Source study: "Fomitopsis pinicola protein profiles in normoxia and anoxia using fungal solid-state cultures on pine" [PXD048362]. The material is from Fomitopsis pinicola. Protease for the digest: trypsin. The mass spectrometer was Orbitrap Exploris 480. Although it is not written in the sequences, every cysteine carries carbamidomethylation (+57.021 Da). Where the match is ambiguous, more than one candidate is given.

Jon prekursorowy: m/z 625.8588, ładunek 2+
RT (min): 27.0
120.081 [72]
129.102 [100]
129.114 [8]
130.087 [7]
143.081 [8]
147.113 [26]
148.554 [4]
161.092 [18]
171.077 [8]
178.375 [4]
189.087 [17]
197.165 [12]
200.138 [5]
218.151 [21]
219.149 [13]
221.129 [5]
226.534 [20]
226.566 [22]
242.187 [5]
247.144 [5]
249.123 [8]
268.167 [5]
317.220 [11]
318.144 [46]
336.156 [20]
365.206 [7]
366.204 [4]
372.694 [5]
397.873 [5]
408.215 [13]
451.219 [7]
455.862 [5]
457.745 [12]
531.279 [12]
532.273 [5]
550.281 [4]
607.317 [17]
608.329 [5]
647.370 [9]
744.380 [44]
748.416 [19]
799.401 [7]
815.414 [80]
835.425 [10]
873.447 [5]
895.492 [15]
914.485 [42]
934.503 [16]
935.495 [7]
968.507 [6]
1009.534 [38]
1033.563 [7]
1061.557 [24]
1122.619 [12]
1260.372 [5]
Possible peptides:
* KINFTGSSVVAK - 0.99
Molecular formula: C56H95N15O17; Error: +0.0 ppm; Matched intensity: 41%; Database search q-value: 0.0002; Neutral mass: 1249.703 Da
Assignments:
ion	m/z
imm. F	120.081
y(1)-H2O	129.102
y(1)-NH3	130.087
y(1)	147.113
y(2)-H2O	200.138
y(2)	218.151
b(2)	242.187
y(3)	317.220
y(8)-NH3(2+)	366.204
y(7)	647.370
y(8)	748.416
b(8)	835.425
y(9)	895.492
b(9)	934.503
y(10)	1009.534
b(10)	1033.563
y(11)	1122.619